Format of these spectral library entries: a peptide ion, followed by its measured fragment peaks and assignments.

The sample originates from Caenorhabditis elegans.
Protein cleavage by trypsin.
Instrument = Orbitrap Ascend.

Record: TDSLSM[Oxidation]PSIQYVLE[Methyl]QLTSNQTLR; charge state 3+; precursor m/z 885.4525
120.081	4	?
129.102	4	?
136.076	8	Imm-Y
143.478	14	?
175.119	18	y1
215.139	5	internal-LT
217.082	5	b2
240.098	4	?
242.150	4	internal-IQ
243.134	4	?
249.122	4	?
258.108	5	?
277.118	7	?
286.104	5	b3-H2O
288.204	7	y2
304.114	7	b3
371.193	6	?
386.204	7	?
389.250	11	y3
399.187	5	b4-H2O
426.235	7	internal-PSIQ
486.219	4	b5-H2O
517.309	7	y4
603.278	4	?
615.244	7	?
620.283	7	?
631.353	18	y5
633.256	13	b6-H2O
651.264	17	b6
669.815	5	?
676.805	4	?
684.223	8	?
688.368	5	internal-PSIQYV
718.384	47	y6
797.879	4	?
801.430	5	?
802.408	6	y7-NH3
819.432	100	y7
819.532	4	?
864.141	6	?
875.463	5	?
930.424	5	b9-H2O
932.517	39	y8
944.471	9	?
948.440	5	b9
994.023	5	y17-NH3++
1002.530	8	?
1043.551	9	y9-NH3
1058.487	5	b10-H2O
1060.575	30	y9
1072.547	7	?
1076.490	12	b10
1162.579	5	?
1185.640	5	?
1186.618	6	?
1189.609	10	?
1203.628	11	y10
1239.562	7	b11
1253.543	6	?
1302.703	7	?
1316.718	9	y11
1338.626	7	b12
1352.608	5	?
1451.712	5	b13
Conf.: 90%

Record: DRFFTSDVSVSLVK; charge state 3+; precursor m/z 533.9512
96.598	3	?
110.071	3	?
120.081	16	Imm-F
129.102	8	y1-H2O
130.086	5	y1-NH3
136.076	7	?
147.113	7	y1
159.113	9	internal-VS-CO
173.128	4	internal-SL-CO
175.071	7	internal-SD-CO
175.119	4	?
187.108	15	internal-VS
201.123	5	internal-SL
203.066	7	internal-SD
246.181	9	y2
255.108	3	b2-NH3
256.128	3	internal-SVS-H2O
262.151	3	?
272.135	4	b2
274.140	3	internal-SVS
304.114	3	internal-TSD
311.161	4	?
334.163	5	b5++
359.265	4	y3
366.236	3	y7++
368.674	6	b6-H2O++
369.213	7	?
387.223	3	internal-SVSL
419.203	6	b3
426.187	5	b7-H2O++
428.239	4	?
435.191	4	b7++
446.297	21	y4
489.278	7	?
538.277	4	a4
545.365	20	y5
553.941	3	?
566.272	23	b4
589.294	6	?
605.323	5	?
632.397	100	y6
642.333	9	?
649.307	7	b5-H2O
652.340	5	?
667.319	17	b5
669.288	3	?
690.842	4	?
699.354	7	?
699.851	10	?
717.353	8	?
718.418	4	?
731.466	21	y7
736.341	5	b6-H2O
754.351	12	b6
782.372	3	?
818.399	4	?
846.493	15	y8
851.366	5	b7-H2O
855.471	4	?
869.378	96	b7
933.525	10	y9
968.446	9	b8
1037.467	5	b9-H2O
1055.479	4	b9
Conf.: 99%

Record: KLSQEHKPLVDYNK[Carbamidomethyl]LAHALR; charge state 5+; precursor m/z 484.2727
110.071	24	Imm-H
120.081	12	?
129.102	54	?
136.076	100	Imm-Y
143.478	15	?
152.071	12	?
157.133	21	?
175.119	24	y1
183.149	15	?
187.145	17	?
200.164	21	?
207.113	25	?
303.214	11	?
359.241	21	y3
359.697	13	?
372.557	12	?
372.892	14	?
378.233	12	?
381.551	12	y9+++
426.241	20	b7++
433.273	13	y7++
441.988	29	?
459.847	13	?
460.048	16	?
460.249	12	?
463.650	12	?
477.617	13	?
477.662	15	?
477.945	78	?
480.762	18	?
480.869	64	precursor-NH3^5
481.070	75	precursor-NH3^5 13C
481.270	60	precursor-NH3^5 13C2
481.471	23	precursor-NH3^5 13C3
481.670	12	?
490.295	25	y8++
496.302	15	y4
498.268	12	?
522.963	25	y13+++
543.039	12	?
544.798	25	?
545.047	17	?
546.275	11	?
547.044	12	?
547.294	17	?
560.800	13	?
567.336	30	y5
571.825	21	y9++
573.321	22	?
588.310	17	?
594.312	11	?
609.348	24	?
629.339	48	y10++
638.358	12	b11++
648.014	12	?
653.351	12	?
673.888	24	?
678.872	18	y11++
680.420	18	y6
686.026	28	?
691.362	42	?
698.373	12	?
723.379	14	b6
746.895	12	?
Conf.: 90%